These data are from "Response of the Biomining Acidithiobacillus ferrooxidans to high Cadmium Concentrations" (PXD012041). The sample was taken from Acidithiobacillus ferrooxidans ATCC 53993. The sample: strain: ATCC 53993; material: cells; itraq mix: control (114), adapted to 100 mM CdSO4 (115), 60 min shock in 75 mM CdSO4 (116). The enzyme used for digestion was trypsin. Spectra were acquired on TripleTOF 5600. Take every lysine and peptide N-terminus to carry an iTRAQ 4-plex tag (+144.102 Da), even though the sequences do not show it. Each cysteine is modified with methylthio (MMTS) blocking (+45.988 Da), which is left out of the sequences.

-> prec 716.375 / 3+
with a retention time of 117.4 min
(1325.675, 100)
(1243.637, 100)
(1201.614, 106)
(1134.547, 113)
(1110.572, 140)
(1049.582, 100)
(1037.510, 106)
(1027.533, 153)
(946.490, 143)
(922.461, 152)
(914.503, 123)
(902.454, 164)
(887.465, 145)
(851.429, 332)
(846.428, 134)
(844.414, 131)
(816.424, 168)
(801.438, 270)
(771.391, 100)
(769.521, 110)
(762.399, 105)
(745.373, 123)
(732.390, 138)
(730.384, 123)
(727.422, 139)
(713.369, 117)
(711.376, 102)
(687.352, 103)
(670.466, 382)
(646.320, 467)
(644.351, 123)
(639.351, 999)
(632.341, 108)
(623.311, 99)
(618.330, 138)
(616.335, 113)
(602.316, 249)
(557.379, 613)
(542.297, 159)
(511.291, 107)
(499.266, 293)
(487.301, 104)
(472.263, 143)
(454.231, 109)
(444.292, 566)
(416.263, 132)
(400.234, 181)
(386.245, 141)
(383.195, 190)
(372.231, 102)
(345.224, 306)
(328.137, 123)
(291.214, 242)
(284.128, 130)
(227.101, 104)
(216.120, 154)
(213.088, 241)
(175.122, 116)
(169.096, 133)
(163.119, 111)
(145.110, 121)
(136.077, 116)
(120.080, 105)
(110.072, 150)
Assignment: SLVLIVEDPDAPDPAAPQR
ID confidence: confident, 99%
Runners-up: none in contention
Modifications: only the fixed ones
Monoisotopic mass: 2146.1392 Da
Bonds covered: 13 of 18
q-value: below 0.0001
Annotation: y1 = 175.122 | y3 = 400.234 | y5 = 542.297 | y6 = 639.351 | y8 = 851.429 | y9 = 922.461 | y10 = 1037.510 | y11 = 1134.547 | b2 = 345.224 | b3 = 444.292 | b4 = 557.379 | b5 = 670.466 | b6 = 769.521 | y3-NH3 = 383.195 | y4-NH3 = 454.231 | tag ion = 145.110